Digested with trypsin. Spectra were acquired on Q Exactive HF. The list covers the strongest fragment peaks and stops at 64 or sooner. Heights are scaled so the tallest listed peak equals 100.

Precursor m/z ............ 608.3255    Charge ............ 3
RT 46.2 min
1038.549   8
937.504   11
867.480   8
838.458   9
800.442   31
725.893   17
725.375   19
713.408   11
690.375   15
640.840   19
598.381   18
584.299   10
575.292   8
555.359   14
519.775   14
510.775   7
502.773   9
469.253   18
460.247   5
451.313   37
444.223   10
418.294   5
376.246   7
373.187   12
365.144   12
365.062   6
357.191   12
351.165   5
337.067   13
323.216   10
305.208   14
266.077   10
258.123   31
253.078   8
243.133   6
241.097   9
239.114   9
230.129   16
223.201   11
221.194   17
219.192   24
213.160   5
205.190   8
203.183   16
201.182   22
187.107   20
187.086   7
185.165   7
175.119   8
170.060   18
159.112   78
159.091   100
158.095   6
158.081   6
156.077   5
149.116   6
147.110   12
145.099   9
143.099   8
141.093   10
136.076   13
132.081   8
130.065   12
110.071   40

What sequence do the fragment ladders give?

Given a precursor m/z of 608.3255 and a charge of 3+, the neutral mass equals 1821.955 Da.

y series, read from the C-terminus, starting from water plus a proton (19.018):
y1 451.313: +432.295 = K(+304.21)
y2 598.381: +147.068 = F
y3 713.408: +115.027 = D
y4 800.442: +87.034 = S
y5 937.504: +137.062 = H
y6 1038.549: +101.045 = T
Whole peptide (MH+) minus the last y ion: 784.41 = residues not identified by this step

The b ladder begins at 1.007 (a proton) and is read from the N-terminus:
b2 187.107: +186.100 = a gap consistent with S + V
b3 373.187: +186.080 = W
b4 444.223: +71.036 = A

From b 444.223, y 1038.549 and the neutral mass: 341.20 = residues not identified by this step

These steps get as far as <186.100>WA<341.20>THSDFK[iTRAQ8plex], leaving the gaps open.

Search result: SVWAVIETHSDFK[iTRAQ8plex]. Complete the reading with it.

186.100 = SV (calculated 186.100)
341.20 = VIE (calculated 341.195)
Its calculated mass is 1821.957 Da, and the precursor gives 1821.955.

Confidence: 99%
What each peak is: H immonium 110.07; W immonium 159.09; a2 159.11; int. VI-CO 185.17; b2 187.11; int. VI 213.16; int. WA-CO 230.13; int. TH 239.11; int. IE 243.13; int. WA 258.12; int. VWA 357.19; b3 373.19; b4 444.22; y1 451.31; y5-H2O++ 460.25; y5++ 469.25; y6-H2O++ 510.78; y6++ 519.78; y7-H2O++ 575.29; y7++ 584.30; y2 598.38; y8++ 640.84; y9++ 690.38; y3 713.41; y10++ 725.89; y4 800.44; y5 937.50; y6 1038.55